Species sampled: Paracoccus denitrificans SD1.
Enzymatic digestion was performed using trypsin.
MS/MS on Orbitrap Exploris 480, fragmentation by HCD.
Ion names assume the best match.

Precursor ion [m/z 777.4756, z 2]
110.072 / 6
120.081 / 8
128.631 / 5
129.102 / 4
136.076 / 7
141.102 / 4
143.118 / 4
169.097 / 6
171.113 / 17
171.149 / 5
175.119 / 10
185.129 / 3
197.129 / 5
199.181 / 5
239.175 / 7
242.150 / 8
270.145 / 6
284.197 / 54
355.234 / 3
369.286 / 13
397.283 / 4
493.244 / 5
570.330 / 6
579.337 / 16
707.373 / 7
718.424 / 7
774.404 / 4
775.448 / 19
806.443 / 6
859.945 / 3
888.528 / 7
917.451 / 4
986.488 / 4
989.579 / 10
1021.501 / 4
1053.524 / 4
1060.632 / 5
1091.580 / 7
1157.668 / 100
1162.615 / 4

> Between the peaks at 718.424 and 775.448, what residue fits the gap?
A residue mass of 57.021, that of glycine (G), matches the observed gap of 57.024.

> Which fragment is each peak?
y1 +R at 175.119, y6 at 718.424, y7 +G at 775.448, y8 +I at 888.528, y9 +T at 989.579, y11 +PA at 1157.668, y11^2 at 579.337, b2 +LG at 171.113, b3 +L at 284.197, b4 +I at 397.283, y11-18^2 at 570.330, a2 at 143.118, a4 at 369.286, internal PA-28 at 141.102, internal PA at 169.097, internal LA at 185.129, internal PAT at 270.145, imm. Y at 136.076

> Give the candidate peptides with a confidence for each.
1) LGLIPATIGPYVLAR, very high, 99%

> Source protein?
Methylglutaconyl-CoA hydratase (Pden_3642, A1B865), residues 138 to 152.

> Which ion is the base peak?
The identity of the m/z 1157.668 peak is y11: the last 11 residues (PATIGPYVLAR), charge 1+.